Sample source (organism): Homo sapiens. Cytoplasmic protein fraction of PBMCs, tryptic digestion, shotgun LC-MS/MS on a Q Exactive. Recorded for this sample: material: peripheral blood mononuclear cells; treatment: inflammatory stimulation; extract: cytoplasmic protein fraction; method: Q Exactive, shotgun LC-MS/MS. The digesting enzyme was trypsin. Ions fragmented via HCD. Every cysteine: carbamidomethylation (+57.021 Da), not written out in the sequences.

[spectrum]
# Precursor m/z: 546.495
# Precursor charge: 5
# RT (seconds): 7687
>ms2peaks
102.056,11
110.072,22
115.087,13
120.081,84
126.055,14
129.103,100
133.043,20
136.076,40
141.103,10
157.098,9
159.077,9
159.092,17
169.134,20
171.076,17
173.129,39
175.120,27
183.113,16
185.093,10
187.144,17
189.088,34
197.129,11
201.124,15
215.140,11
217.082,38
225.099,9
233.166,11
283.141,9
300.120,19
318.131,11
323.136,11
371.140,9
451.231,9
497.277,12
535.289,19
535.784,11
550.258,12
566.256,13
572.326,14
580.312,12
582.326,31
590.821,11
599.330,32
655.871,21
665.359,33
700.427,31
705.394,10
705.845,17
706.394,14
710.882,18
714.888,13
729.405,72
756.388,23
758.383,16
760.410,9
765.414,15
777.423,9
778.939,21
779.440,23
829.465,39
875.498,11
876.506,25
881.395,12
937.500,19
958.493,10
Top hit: N(deam)GKPVTTGVSETVFLPREDHLFRK, 90%
Chemical formula: C122H194N34O37
Calculated mass: 2727.4344 Da
Matched intensity: 43%
Bond coverage: 9 of 23
From protein: HLA class II histocompatibility antigen, DR alpha chain (HLA-DRA, P01903)
Location: 149-172
Organism: Homo sapiens
Residues the ladder does not order: N1-V5, T6-G8, S10-E11, P16-D19, H20-K24
Peak identities: y5 (700.427), y9 2+ (599.330), y10 2+ (655.871), y11 2+ (729.405), y12 2+ (778.939), y13 2+ (829.465), y15 2+ (937.500), b5 (497.277), b8 (756.388), y1-H2O (129.103), y9-NH3 2+ (590.821), b3-H2O (283.141), b6-H2O (580.312), int(SET-H2O) (300.120), int(SET) (318.131), imm(E) (102.056), imm(H) (110.072), imm(F) (120.081), y12 2+ iso1 (779.440)